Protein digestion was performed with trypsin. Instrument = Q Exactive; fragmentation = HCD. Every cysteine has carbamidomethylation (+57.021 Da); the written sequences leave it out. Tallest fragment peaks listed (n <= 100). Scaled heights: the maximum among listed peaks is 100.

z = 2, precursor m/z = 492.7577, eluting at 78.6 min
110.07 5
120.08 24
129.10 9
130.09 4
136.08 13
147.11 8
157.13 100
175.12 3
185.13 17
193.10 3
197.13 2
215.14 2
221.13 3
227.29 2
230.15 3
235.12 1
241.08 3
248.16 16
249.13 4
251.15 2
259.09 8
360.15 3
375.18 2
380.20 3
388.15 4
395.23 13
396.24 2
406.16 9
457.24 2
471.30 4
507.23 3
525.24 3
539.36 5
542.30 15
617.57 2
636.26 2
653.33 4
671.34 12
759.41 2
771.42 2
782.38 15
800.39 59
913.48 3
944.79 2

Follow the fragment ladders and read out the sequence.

The neutral mass calculated from the precursor m/z 492.7577 and charge 2+ is 983.501 Da.

The y series is read from the C-terminus and starts from water plus a proton (19.018):
y1 147.11: +128.09 = K
y2 248.16: +101.05 = T
y3 395.23: +147.07 = F
y4 542.30: +147.07 = F
y5 671.34: +129.04 = E
y6 800.39: +129.05 = E
y7 913.48: +113.09 = L/I
From the final y ion to the whole peptide (MH+): 71.03 = A

Match: AIEEFFTK, calculated mass 983.496 Da. The ladders do not distinguish L from I.

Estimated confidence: 99%
Fragment ions: 157.13 (a2), 800.39 (y6), 120.08 (imm. F), 185.13 (b2), 248.16 (y2), 782.38 (y6-H2O), 542.30 (y4), 395.23 (y3), 671.34 (y5), 129.10 (y1-H2O), 406.16 (int. EEF), 259.09 (int. EE), 147.11 (y1), 130.09 (y1-NH3), 653.33 (y5-H2O), 388.15 (int. EEF-H2O), 230.15 (y2-H2O), 241.08 (int. EE-H2O), 525.24 (int. EFFT), 913.48 (y7), 457.24 (y7^2)